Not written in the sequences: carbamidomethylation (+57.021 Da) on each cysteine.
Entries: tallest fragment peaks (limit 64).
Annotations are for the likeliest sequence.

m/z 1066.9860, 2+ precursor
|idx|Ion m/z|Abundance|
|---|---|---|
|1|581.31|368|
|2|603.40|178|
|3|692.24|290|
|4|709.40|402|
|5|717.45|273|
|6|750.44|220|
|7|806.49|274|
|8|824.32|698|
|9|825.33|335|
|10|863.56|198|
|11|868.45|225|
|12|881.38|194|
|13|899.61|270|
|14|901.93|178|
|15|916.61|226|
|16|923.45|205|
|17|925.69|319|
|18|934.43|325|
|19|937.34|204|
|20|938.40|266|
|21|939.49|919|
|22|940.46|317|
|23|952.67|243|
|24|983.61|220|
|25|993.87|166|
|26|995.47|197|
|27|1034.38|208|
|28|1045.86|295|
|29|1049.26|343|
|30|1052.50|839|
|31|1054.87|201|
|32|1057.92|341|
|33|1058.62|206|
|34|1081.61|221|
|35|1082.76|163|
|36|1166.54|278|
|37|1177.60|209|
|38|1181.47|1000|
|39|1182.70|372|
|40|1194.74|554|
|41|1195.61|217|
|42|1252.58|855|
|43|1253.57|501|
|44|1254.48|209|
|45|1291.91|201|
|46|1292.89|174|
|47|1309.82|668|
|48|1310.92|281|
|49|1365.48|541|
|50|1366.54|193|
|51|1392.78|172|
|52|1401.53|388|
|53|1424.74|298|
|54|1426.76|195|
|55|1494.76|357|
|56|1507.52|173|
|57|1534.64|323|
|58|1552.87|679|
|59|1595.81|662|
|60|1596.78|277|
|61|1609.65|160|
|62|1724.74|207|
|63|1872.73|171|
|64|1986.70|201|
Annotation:
581.31 → y5
709.40 → y6 +Q
824.32 → y7 +N(deam)
939.49 → y8 +D
1052.50 → y9 +L
1181.47 → y10 +E
1252.58 → y11 +A
1494.76 → y13 +EL
1595.81 → y14 +T
881.38 → b8
952.67 → b9 +A
1081.61 → b10 +E
1194.74 → b11 +L
1309.82 → b12 +D
1424.74 → b13 +N(deam)
1552.87 → b14 +Q
1724.74 → b16 +GD
806.49 → y7-H2O
899.61 → y16-H2O 2+
750.44 → b7-H2O
863.56 → b8-H2O
1057.92 → precursor-H2O 2+
825.33 → y7 isotope
940.46 → y8 isotope
1082.76 → b10 isotope
1195.61 → b11 isotope
1253.57 → y11 isotope
1310.92 → b12 isotope
1596.78 → y14 isotope
Ranking:
1. FIGGYTELAELDN(deam)QGDFDK (prob. 95%)
Share of listed intensity explained: 60%; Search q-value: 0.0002; Protein: Glutaredoxin (grxC, A0A6N3HK20); Residues: 62-80; Species: Eubacterium limosum; Observed mass: 2131.957 Da

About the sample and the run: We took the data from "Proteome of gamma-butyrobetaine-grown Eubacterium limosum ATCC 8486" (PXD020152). The sample derives from Eubacterium limosum. Conditions of this sample: strain: ATCC 8486; genome: CP019962.1; material: cells; treatment: gamma-butyrobetaine as growth substrate; dose: 50 mM; medium: defined anaerobic low salt medium. The proteins were cleaved with trypsin. The instrument used was Orbitrap Fusion. MS2 resolution: low (0.5 m/z tolerance).